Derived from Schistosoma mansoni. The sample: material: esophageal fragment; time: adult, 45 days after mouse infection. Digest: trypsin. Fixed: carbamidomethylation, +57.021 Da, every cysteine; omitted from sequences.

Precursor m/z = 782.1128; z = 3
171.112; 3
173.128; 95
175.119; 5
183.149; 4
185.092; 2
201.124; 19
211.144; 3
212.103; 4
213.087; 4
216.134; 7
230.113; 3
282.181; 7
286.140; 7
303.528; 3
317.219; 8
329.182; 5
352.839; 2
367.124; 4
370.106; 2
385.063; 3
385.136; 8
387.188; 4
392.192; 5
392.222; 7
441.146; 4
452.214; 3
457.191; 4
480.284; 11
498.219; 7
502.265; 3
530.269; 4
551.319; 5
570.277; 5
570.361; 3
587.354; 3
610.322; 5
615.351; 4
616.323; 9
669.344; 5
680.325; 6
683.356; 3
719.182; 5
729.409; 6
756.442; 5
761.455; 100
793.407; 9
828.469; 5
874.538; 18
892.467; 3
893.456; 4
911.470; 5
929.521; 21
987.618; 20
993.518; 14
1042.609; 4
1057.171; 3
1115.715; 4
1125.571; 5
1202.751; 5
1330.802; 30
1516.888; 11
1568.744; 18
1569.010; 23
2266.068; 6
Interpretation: SIQTDGLLWGASKLIPLAYGIK
Est. probability: 99%
Molecular formula: C110H178N26O30
Theoretical neutral mass: 2343.3202 Da
Precursor error: -1.6 ppm
Bonds covered: 12 of 21
Species: Schistosoma mansoni
Measured neutral mass: 2343.317 Da
Explained peaks: y(3) at 317.219; y(4) at 480.284; y(5) at 551.319; y(7) at 761.455; y(8) at 874.538; y(9) at 987.618; y(10) at 1115.715; y(11) at 1202.751; y(13) at 1330.802; y(14) at 1516.888; b(2) at 201.124; b(3) at 329.182; b(11)-17 at 1125.571; a(2) at 173.128; int(GL) at 171.112; int(IP-28) at 183.149; int(IP) at 211.144; int(QT-18) at 212.103; int(SK) at 216.134; int(QT) at 230.113; int(PLA) at 282.181; int(DGL) at 286.140; int(TDGL) at 387.188; int(PLAYG) at 502.265; int(PLAYGI) at 615.351